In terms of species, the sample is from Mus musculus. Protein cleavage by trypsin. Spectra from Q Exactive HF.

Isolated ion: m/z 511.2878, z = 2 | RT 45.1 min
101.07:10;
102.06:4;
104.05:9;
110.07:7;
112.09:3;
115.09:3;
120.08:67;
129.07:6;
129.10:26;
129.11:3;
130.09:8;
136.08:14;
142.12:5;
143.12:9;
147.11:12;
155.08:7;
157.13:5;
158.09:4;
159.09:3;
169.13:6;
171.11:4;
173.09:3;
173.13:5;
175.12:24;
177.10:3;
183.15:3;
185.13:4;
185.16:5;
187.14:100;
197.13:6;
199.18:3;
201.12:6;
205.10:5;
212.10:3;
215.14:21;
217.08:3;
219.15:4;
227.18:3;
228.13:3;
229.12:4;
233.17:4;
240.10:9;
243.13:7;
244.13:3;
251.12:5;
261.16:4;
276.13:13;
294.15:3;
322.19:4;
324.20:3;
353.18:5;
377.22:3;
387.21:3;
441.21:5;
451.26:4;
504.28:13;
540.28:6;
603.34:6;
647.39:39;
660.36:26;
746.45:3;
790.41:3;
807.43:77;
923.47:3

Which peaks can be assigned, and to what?
y1 +R at 175.12, y4 +SLE at 504.28, y5 +V at 603.34, y6 +G at 660.36, y7 +F at 807.43, b2 +TI at 215.14, y1-17 at 158.09, y4-17^2+ at 244.13, y7-17 at 790.41, b2-18 at 197.13, a2 at 187.14, int(SL-28) at 173.13, int(FG-28) at 177.10, int(SL) at 201.12, int(FG) at 205.10, int(LE) at 243.13, Imm-E at 102.06, Imm-R-17 at 112.09, Imm-F at 120.08, Imm-R at 129.11

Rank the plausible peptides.
TIFGVSLER, probability 0.99

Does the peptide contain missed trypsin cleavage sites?
Zero.

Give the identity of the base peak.
Ion a2 is the peak at m/z 187.14: the first 2 residues (TI), charge 1+, minus CO.

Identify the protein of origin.
Arylamine N-acetyltransferase 2 (Nat2, P50295), residues 269 to 277.

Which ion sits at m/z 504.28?
m/z 504.28: y4, the last 4 residues (SLER), charge 1+.